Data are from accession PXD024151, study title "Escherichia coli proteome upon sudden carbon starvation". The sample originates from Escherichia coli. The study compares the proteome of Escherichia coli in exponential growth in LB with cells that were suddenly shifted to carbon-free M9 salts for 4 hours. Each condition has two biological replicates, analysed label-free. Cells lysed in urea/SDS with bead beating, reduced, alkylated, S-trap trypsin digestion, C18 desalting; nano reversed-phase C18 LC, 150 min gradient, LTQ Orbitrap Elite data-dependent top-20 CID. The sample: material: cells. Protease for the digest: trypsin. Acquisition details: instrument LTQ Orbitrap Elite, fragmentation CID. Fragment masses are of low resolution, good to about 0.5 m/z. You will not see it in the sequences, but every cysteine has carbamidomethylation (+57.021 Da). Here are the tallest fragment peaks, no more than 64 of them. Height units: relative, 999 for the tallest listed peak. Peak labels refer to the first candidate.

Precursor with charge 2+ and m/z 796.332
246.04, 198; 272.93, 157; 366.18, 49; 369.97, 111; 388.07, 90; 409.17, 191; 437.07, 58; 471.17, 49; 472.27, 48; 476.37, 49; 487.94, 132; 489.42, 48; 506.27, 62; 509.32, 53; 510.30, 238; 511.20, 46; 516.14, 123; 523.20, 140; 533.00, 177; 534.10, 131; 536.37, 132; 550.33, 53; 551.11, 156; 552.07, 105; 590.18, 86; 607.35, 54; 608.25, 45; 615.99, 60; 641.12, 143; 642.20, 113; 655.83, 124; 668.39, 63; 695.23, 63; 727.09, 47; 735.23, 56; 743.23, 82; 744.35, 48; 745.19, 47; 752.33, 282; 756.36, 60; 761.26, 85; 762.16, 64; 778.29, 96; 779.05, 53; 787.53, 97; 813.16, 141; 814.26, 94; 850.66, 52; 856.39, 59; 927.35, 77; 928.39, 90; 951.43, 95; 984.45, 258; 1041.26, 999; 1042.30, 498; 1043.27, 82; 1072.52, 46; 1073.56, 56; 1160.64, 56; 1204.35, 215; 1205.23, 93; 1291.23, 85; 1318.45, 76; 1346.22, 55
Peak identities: y2 +AR = 246.04, y3 +Y = 409.17, y4 +T = 510.30, y5 +M = 641.12, y6 +D = 756.36, y7 +G = 813.16, y8 +N = 927.35, y9 +G = 984.45, y10 +G = 1041.26, y11 +Y = 1204.35, y12 +S = 1291.23, b4 = 388.07, b5 +Y = 551.11, b10 = 951.43, b13 +MTY = 1346.22, b4-H2O = 369.97, b5-H2O = 533.00, b6-H2O = 590.18, b8-H2O = 761.26, a3 = 272.93, a5 = 523.20, a13 = 1318.45, precursor-H2O++ = 787.53, y4 iso1 = 511.20, y7 iso1 = 814.26, y10 iso1 = 1042.30, y11 iso1 = 1205.23
Candidate: GENSYGGNGDMTYAR
Confidence in the match: 99%
Formula: C64H94N20O26S
Theoretical neutral mass: 1590.6369 Da
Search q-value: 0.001
Protein's organism: Escherichia coli
Neutral mass: 1590.649 Da
Specificity: one end was not made by the enzyme
Order not fixed by the main ion series: G1-N3, A14-R15